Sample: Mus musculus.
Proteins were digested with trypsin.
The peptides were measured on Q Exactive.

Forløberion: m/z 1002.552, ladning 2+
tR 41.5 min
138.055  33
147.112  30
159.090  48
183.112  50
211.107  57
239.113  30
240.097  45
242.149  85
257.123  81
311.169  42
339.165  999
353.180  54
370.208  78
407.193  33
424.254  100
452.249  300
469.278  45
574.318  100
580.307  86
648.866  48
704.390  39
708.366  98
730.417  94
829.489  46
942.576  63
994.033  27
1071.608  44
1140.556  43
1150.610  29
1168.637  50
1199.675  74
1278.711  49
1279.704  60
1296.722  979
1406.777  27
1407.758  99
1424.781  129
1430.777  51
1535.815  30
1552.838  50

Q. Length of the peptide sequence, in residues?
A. Its length is 19 residues.

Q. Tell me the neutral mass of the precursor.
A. Neutral mass = 2 × (m/z − 1.00728) = 2003.089 Da.

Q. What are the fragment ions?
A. 147.112 [y1 +K], 574.318 [y6], 730.417 [y7 +R], 829.489 [y8 +V], 942.576 [y9 +L], 1071.608 [y10 +E], 1199.675 [y12 +GA], 1296.722 [y13 +P], 648.866 [y13++], 1424.781 [y14 +Q], 1552.838 [y15 +Q], 211.107 [b2 +[Gln->pyro-Glu]-QV], 339.165 [b3 +Q], 452.249 [b4 +L], 580.307 [b5 +Q], 708.366 [b6 +Q], 1430.777 [b13], 1278.711 [y13-H2O], 1279.704 [y13-NH3], 1406.777 [y14-H2O], 1407.758 [y14-NH3], 1535.815 [y15-NH3], 183.112 [a2], 311.169 [a3], 424.254 [a4], 994.033 [parent-NH3++], 242.149 [internal QL], 257.123 [internal QQ], 370.208 [internal QLQ], 469.278 [internal VQLQ]

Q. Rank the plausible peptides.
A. [Gln->pyro-Glu]-QVQLQQPGAELVRPGSSVK - 0.99